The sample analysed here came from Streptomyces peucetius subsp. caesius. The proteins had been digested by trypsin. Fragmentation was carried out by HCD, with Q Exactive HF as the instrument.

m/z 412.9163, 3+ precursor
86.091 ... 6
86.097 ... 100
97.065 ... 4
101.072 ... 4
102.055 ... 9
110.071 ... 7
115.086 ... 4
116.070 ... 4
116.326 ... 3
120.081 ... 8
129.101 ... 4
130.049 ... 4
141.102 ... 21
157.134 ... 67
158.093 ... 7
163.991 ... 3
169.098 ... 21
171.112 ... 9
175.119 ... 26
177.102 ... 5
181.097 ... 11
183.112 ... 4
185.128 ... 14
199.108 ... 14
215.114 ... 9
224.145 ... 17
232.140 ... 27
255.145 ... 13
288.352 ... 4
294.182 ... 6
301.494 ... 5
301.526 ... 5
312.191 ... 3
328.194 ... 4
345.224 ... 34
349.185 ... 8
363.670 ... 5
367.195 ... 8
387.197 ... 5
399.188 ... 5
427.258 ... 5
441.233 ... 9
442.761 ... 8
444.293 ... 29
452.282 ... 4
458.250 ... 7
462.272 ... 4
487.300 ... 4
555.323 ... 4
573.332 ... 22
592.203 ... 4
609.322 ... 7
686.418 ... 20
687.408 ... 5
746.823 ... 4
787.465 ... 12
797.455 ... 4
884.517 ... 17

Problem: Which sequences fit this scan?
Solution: ALPAPTLEVLGR 99%

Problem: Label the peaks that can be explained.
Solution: 86.097 imm. L/I, 102.055 imm. E, 141.102 internal PA-CO, 157.134 a2+, 158.093 y1-NH3+, 169.098 internal PA, 171.112 internal LG, 175.119 y1+, 181.097 internal PT-H2O, 185.128 b2+, 199.108 internal PT, 215.114 y2-NH3+, 232.140 y2+, 294.182 internal PTL-H2O, 312.191 internal PTL, 328.194 y3-NH3+, 345.224 y3+, 367.195 internal PAPT, 441.233 internal PTLE, 442.761 y8++, 444.293 y4+, 555.323 y5-H2O+, 573.332 y5+, 609.322 internal PAPTLE, 686.418 y6+, 787.465 y7+, 884.517 y8+

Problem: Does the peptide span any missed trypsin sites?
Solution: No.

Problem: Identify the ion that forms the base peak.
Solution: The peak at m/z 86.097 is imm. L/I: the immonium ion of leucine or isoleucine.

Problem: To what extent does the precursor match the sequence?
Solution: A theoretical m/z of 412.9152 puts the error at +2.7 ppm.